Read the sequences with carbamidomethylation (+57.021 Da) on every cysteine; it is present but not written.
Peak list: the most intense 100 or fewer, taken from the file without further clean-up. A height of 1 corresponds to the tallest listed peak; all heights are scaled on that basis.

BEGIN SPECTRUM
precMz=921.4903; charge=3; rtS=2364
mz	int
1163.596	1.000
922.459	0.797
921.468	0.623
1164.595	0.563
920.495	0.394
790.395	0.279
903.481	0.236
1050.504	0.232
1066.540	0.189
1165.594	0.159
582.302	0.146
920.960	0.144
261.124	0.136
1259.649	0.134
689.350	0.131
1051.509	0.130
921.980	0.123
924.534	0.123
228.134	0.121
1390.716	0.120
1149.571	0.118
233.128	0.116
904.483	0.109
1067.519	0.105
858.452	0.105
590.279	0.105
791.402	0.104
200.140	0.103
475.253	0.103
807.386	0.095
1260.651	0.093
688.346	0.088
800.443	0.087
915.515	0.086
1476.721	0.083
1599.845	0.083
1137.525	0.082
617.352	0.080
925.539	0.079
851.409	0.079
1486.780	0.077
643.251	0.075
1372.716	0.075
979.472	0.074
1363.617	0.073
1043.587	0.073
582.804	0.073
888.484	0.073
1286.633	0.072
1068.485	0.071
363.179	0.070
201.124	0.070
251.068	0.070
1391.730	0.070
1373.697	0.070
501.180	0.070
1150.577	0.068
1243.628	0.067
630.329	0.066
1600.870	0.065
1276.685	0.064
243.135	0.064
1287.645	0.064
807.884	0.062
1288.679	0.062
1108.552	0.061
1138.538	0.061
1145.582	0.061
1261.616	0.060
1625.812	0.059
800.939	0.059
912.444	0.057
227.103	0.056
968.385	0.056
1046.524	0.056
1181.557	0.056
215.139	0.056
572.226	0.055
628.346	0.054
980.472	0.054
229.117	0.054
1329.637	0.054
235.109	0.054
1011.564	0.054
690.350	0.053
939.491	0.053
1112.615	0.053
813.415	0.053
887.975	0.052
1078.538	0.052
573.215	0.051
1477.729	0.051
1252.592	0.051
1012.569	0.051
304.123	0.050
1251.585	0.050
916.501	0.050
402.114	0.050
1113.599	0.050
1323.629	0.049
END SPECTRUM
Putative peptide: AKIELSSSVQTDINLPYITVDSSGPK
Certainty: 99%
Alternatives: none
Elemental formula: C121H200N30O43
Calculated monoisotopic mass: 2761.4386 Da
Precursor mass error: +3.8 ppm
Intensity explained: 45%
Bond coverage: 13 of 25
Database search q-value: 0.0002
Annotated peaks:
200.140: b(2)
201.124: LS internal
215.139: IT internal
228.134: VQ internal
229.117: DI internal
233.128: PY-CO internal
243.135: IE internal
261.124: PY internal
475.253: y(5)
582.302: y(11)++
582.804: y(11)++ isotope
590.279: y(6)
630.329: b(12)++
689.350: y(7)
690.350: y(7) isotope
790.395: y(8)
791.402: y(8) isotope
800.443: b(15)++
800.939: b(15)++ isotope
903.481: y(9)
904.483: y(9) isotope
915.515: b(9)
1043.587: b(10)
1066.540: y(10)
1145.582: y(11)-H2O
1163.596: y(11)
1164.595: y(11) isotope
1165.594: y(11) 2nd isotope
1259.649: b(12)
1260.651: b(12) isotope
1276.685: y(12)
1373.697: y(13)-NH3
1390.716: y(13)
1391.730: y(13) isotope
1486.780: b(14)
1599.845: b(15)

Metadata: This one is from Pocillopora acuta. Experimental condition: material: whole larvae (pool of 10); time: planula larva. The digestion used trypsin. Tandem mass spectra were obtained on Q Exactive HF by means of HCD fragmentation.